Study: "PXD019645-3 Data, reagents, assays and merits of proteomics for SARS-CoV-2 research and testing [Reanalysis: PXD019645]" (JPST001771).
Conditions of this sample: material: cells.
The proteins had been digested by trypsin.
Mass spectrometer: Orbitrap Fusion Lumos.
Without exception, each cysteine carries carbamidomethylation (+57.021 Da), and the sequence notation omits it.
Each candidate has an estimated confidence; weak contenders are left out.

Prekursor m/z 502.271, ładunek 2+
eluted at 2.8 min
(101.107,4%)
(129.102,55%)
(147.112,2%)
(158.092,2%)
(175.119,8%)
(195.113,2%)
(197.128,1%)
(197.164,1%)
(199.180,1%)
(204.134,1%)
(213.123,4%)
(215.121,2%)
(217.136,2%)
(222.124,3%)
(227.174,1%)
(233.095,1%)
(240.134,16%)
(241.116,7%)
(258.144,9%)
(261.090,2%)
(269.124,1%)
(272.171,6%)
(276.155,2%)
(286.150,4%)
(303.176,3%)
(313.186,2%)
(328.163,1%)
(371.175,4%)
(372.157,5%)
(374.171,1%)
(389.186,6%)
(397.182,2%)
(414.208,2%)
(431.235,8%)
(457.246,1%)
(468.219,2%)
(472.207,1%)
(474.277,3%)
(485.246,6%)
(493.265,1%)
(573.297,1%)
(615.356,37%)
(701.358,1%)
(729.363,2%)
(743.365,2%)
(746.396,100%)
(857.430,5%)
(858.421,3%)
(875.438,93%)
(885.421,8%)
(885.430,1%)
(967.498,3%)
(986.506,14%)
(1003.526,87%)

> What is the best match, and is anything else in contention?
KEMIAQQR (high, 99%)

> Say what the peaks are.
a1 = 101.11, y1-NH3 = 158.09, y1 = 175.12, internal-EM-CO = 233.10, b2-H2O = 240.13, b2-NH3 = 241.12, b2 = 258.14, internal-EM = 261.09, y2-NH3 = 286.15, y2 = 303.18, internal-IAQ = 313.19, internal-AQQ = 328.16, b3-H2O = 371.18, b3-NH3 = 372.16, internal-EMI = 374.17, b3 = 389.19, y3-NH3 = 414.21, y3 = 431.24, b4-NH3 = 485.25, precursor-H2O++ = 493.27, y5 = 615.36, b6 = 701.36, y6-NH3 = 729.36, y6 = 746.40, y7-H2O = 857.43, y7 = 875.44, precursor = 1003.53

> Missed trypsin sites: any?
missed=1; after K1.

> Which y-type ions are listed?
y1, y2, y3, y5, y6 and y7.

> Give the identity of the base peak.
m/z 746.396 is assigned as y6, that is, the last 6 residues (MIAQQR), charge 1+.

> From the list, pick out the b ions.
b2, b3 and b6.